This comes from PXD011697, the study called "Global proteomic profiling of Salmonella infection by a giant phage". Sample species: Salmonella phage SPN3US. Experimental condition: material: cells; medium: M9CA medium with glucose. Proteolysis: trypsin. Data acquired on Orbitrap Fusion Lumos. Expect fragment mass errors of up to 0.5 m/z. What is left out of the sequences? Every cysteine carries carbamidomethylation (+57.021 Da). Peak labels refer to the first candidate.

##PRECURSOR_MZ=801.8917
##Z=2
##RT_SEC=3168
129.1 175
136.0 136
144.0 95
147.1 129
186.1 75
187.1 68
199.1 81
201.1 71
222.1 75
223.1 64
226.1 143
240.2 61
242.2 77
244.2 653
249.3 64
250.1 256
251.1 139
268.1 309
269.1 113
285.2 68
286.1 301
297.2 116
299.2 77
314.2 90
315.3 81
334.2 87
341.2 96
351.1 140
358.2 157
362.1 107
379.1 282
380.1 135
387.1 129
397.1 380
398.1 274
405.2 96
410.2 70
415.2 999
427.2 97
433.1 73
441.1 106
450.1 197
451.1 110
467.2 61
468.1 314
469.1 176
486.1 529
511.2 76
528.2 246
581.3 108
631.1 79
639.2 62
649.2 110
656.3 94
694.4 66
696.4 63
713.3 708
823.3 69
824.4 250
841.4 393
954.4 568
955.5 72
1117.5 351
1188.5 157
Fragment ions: 147.1 = y1; 244.2 = y2; 358.2 = y3; 528.2 = y5; 656.3 = y6; 713.3 = y7; 841.4 = y8; 954.4 = y9; 1117.5 = y10; 286.1 = b2; 486.1 = b4; 649.2 = b5; 129.1 = y1-H2O; 226.1 = y2-H2O; 341.2 = y3-NH3; 511.2 = y5-NH3; 639.2 = y6-NH3; 696.4 = y7-NH3; 823.3 = y8-H2O; 824.4 = y8-NH3; 268.1 = b2-H2O; 468.1 = b4-H2O; 631.1 = b5-H2O; 144.0 = a1; 387.1 = a3; 397.1 = b3-H2O or y4-H2O; 415.2 = y4 or b3; 1188.5 = b10 or y11; 136.0 = Imm-Y; 955.5 = y9 M+1
Ranking:
1. (ac)-ENEAYLQGQLGNPK - 85%
Calculated monoisotopic mass: 1601.7686 Da | Explained intensity: 68% | Bond coverage: 10 of 13 | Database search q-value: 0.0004 | Measured neutral mass: 1601.769 Da